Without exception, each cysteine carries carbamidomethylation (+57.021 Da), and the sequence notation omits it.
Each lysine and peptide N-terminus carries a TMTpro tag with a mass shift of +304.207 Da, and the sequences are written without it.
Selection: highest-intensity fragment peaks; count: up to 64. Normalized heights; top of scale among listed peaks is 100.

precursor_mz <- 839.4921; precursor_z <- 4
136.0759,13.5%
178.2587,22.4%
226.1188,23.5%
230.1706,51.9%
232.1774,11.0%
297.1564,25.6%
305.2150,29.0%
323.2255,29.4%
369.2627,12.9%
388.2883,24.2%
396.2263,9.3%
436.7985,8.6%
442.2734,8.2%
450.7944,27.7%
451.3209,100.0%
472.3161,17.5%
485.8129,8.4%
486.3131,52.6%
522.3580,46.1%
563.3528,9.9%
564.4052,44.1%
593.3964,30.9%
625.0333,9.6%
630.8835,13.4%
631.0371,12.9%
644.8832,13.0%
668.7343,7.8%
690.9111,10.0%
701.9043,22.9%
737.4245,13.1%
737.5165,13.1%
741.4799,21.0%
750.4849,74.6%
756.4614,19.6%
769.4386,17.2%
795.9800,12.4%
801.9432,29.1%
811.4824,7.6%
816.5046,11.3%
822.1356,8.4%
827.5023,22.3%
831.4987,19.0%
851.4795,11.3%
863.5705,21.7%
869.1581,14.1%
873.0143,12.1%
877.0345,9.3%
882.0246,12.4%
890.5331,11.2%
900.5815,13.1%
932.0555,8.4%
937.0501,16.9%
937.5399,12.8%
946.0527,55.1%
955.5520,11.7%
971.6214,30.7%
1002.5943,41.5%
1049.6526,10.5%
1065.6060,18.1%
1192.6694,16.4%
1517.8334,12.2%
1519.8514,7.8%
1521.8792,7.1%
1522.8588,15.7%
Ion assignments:
- y(1), 451.3209
- y(2), 564.4052
- y(3), 750.4849
- y(4), 863.5705
- y(5), 1049.6526
- y(6)++, 741.4799
- y(8)++, 827.5023
- y(9)++, 877.0345
- y(15)++, 1192.6694
- b(1), 737.5165
- b(1)++, 369.2627
- b(2), 900.5815
- b(2)++, 450.7944
- b(3), 971.6214
- b(3)++, 486.3131
- b(5)++, 563.3528
- b(6)++, 644.8832
- b(7)++, 701.9043
- b(8)++, 737.4245
- b(9)++, 801.9432
- b(10)++, 851.4795
- b(13)+++, 769.4386
- b(15)+++, 869.1581
- internal APG, 226.1188
- imm. Y, 136.0759
- whole tag, 305.2150
Leading candidate: KYAPGYNAEVGDKWIWLK
How sure: 0.99
PTMs: only the fixed ones | Elemental formula: C135[13C]28H248N28[15N]8O38 | Mass error: +3.3 ppm | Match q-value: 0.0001 | Source protein: NADH dehydrogenase [ubiquinone] 1 alpha subcomplex subunit 10, mitochondrial (Ndufa10, Q99LC3) | Organism: Mus musculus

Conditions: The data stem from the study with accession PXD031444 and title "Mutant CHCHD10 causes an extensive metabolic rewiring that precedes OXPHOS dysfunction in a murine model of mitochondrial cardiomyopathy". The sample derives from Mus musculus. The digesting enzyme was trypsin. Recorded with HCD fragmentation (instrument: Orbitrap Fusion Lumos).